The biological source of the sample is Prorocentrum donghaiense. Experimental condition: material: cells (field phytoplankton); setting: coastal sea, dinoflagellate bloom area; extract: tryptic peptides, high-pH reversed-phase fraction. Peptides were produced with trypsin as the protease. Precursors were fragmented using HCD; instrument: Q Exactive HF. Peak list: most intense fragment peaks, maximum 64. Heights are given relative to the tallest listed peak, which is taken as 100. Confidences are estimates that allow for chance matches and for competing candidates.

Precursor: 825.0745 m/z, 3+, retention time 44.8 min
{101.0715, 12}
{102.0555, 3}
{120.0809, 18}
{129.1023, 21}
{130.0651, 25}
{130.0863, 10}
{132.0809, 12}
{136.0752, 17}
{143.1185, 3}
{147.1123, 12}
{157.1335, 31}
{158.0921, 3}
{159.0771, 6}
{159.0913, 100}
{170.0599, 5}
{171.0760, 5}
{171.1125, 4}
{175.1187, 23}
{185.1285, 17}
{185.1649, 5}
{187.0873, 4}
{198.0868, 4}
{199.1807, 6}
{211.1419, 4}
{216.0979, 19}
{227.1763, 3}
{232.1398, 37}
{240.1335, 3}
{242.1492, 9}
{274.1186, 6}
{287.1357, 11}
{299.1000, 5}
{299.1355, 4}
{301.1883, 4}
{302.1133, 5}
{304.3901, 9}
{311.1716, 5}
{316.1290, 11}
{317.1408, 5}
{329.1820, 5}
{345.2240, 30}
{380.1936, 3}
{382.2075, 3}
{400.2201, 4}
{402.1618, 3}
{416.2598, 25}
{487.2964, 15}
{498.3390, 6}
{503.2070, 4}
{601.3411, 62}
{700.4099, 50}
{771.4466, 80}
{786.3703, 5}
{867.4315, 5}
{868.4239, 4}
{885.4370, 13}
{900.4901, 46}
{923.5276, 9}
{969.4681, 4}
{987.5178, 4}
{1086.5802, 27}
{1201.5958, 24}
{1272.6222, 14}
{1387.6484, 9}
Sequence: AIGSASGANGVTSQADWEAVNAALGR
Probability: 99%
Modifications: none
Molecular formula: C103H165N33O38
Monoisotopic mass: 2472.1993 Da
Error: +0.9 ppm
Matched intensity: 79%
Cleavages seen: 18 of 25
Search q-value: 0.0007
Matched peaks: 175.1187 = y1 +R; 232.1398 = y2 +G; 345.2240 = y3 +L; 416.2598 = y4 +A; 487.2964 = y5 +A; 601.3411 = y6 +N; 700.4099 = y7 +V; 771.4466 = y8 +A; 900.4901 = y9 +E; 1086.5802 = y10 +W; 185.1285 = b2 +AI; 242.1492 = b3 +G; 329.1820 = b4 +S; 400.2201 = b5 +A; 786.3703 = b10; 885.4370 = b11 +V; 1201.5958 = b14 +TSQ; 1272.6222 = b15 +A; 1387.6484 = b16 +D; 158.0921 = y1-NH3; 311.1716 = b4-H2O; 382.2075 = b5-H2O; 867.4315 = b11-H2O; 868.4239 = b11-NH3; 969.4681 = b12-NH3; 157.1335 = a2; 301.1883 = a4; 143.1185 = int(IG-CO); 159.0771 = int(SA); 171.1125 = int(IG); 198.0868 = int(SQ-H2O); 216.0979 = int(SQ); 274.1186 = int(DW-CO); 287.1357 = int(SQA); 302.1133 = int(DW); 316.1290 = int(WE); 402.1618 = int(SQAD); 101.0715 = imm Q; 102.0555 = imm E; 159.0913 = imm W